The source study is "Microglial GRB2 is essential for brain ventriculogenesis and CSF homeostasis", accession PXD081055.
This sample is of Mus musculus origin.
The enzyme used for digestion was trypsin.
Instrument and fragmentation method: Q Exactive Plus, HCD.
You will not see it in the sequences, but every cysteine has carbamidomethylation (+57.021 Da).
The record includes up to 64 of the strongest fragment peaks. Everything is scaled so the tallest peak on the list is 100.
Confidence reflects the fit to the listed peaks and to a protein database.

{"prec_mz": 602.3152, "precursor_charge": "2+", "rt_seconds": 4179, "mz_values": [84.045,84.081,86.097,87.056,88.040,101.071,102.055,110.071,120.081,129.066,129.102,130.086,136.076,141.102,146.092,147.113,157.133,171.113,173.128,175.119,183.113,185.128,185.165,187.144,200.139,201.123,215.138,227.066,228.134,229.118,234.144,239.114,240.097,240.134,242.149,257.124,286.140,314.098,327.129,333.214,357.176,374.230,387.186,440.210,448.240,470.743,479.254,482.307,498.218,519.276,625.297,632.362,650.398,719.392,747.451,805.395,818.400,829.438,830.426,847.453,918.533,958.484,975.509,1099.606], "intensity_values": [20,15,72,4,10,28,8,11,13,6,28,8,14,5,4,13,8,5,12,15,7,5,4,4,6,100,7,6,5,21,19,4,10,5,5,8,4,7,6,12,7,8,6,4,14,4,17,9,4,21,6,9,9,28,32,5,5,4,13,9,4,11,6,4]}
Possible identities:
  DIQQSLADVSK, confident
Modifications: none; Explained intensity: 66%; Backbone bonds with an ion: 9 of 10; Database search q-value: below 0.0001; Protein: Exocyst complex component 3 (Exoc3, Q6KAR6); Location: 84-94; Organism: Mus musculus; Observed mass: 1202.616 Da; Stretches of unproven order: D1-I2
What each peak is:
201.123 a2
86.097 immonium L/I
129.102 y1-H2O
101.071 immonium Q
719.392 y7
229.118 b2
519.276 y5
84.045 immonium Q-NH3
234.144 y2
479.254 y9-H2O^2
84.081 immonium K-NH3
448.240 y4
147.113 y1
830.426 y8-NH3
333.214 y3
958.484 y9-NH3
88.040 a1
632.362 y6
847.453 y8
130.086 y1-NH3
257.124 internal-QQ
157.133 internal-LA-CO
357.176 b3
975.509 y9
387.186 internal-SLAD
242.149 internal-IQ
185.128 internal-LA
829.438 y8-H2O
286.140 internal-ADV